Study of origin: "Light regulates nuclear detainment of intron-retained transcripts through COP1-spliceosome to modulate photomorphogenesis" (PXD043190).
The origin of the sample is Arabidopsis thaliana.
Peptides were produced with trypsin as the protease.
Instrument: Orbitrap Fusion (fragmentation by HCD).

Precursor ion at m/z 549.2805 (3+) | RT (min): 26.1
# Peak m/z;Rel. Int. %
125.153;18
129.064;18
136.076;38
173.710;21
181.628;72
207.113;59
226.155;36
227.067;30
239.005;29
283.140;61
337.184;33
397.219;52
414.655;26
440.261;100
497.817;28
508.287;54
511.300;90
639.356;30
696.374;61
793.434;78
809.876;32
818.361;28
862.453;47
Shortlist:
  EDTPKPGQPGQAPRPA (90%)
Modified residues: none
Calculated monoisotopic mass: 1644.8220 Da
Precursor mass error: -1.4 ppm
Matched intensity: 57%
Termini: one end was not made by the enzyme
Labelled peaks: [(440.261, "y4"), (511.300, "y5"), (793.434, "y8"), (283.140, "internal PGQ"), (696.374, "y7"), (508.287, "internal PKPGQ"), (397.219, "y8²⁺"), (226.155, "internal PK"), (227.067, "b2-H2O"), (639.356, "y6")]